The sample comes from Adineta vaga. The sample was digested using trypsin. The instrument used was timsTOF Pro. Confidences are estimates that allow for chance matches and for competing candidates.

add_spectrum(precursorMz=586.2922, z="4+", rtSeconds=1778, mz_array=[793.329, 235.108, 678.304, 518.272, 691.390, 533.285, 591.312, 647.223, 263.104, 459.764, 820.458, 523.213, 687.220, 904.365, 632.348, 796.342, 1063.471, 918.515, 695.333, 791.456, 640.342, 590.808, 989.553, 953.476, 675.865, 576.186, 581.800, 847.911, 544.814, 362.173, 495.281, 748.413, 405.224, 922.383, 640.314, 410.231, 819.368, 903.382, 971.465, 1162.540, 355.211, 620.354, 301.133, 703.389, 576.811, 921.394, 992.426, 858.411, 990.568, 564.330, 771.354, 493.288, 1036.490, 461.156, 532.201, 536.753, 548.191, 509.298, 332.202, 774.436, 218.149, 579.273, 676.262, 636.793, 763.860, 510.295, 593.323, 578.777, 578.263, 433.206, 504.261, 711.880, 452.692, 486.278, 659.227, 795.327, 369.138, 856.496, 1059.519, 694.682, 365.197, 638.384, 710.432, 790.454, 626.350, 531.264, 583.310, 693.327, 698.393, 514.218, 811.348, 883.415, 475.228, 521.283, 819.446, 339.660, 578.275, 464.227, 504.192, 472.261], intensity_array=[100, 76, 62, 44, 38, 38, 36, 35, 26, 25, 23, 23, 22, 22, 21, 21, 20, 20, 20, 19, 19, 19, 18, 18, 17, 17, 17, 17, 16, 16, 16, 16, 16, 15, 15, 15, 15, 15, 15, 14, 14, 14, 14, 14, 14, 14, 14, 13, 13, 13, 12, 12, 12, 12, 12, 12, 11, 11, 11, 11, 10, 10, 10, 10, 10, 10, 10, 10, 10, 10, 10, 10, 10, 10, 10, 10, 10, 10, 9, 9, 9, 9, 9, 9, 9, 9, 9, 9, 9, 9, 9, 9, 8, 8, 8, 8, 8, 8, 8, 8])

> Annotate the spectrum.
y2 +AK 218.149 | y3 +H 355.211 | y4 +Y 518.272 | y5 +C(cam) 678.304 | y5^2+ 339.660 | y6 +N(deam) 793.329 | y7 +Q 921.394 | y8 +A 992.426 | y9 +A 1063.471 | y10 +V 1162.540 | y12^2+ +VQ 695.333 | y13^2+ +H 763.860 | y15^2+ +PA 847.911 | b2 +DF 263.104 | b3 +V 362.173 | b4 +A 433.206 | b9 953.476 | b11^2+ +VQ 590.808 | b12^2+ +V 640.342 | b13^2+ +A 675.865 | y7-NH3 904.365 | y7-NH3^2+ 452.692 | b11-H2O^2+ 581.800 | a2 235.108 | internal-HVQ 365.197 | internal-PAHV 405.224 | internal-C(cam)YHA 532.201 | internal-PAHVQ 533.285 | internal-N(deam)C(cam)YH 576.186

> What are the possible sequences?
DFVASKPAHVQVAAQN(deam)C(cam)YHAK 99%

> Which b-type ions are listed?
b2, b3, b4, b9, b11, b12 and b13.

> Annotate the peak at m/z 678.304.
For m/z 678.304, the assignment is y5: the last 5 residues (CYHAK), charge 1+.

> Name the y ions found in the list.
y2, y3, y4, y5, y6, y7, y8, y9, y10, y12, y13 and y15.

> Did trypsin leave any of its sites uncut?
None present.